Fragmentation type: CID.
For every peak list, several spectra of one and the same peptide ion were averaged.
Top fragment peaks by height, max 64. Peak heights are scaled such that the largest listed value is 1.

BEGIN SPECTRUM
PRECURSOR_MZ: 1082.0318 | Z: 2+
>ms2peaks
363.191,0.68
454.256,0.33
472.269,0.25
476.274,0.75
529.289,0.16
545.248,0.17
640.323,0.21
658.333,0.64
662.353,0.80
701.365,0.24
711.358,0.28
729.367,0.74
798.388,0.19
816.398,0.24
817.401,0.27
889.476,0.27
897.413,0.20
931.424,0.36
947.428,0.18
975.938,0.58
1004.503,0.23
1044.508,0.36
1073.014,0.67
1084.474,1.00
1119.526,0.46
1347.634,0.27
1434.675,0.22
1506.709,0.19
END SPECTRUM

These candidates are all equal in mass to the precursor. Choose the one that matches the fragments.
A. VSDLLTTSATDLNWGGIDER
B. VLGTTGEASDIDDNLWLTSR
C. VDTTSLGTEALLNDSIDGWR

Option B.

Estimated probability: 99%
Fragment assignments:
| m/z | ion |
|---|---|
| 363.191 | y3 |
| 454.256 | b5-18 |
| 472.269 | b5 |
| 476.274 | y4 |
| 529.289 | b6 |
| 640.323 | b7-18 |
| 658.333 | b7 |
| 662.353 | y5 |
| 701.365 | a8 |
| 711.358 | b8-18 |
| 729.367 | b8 |
| 798.388 | b9-18 |
| 816.398 | b9 |
| 889.476 | y7 |
| 931.424 | b10 |
| 947.428 | y17^2 |
| 975.938 | y18^2 |
| 1004.503 | y8 |
| 1044.508 | b11 |
| 1073.014 | prec-18^2 |
| 1119.526 | y9 |
| 1347.634 | y11 |
| 1434.675 | y12 |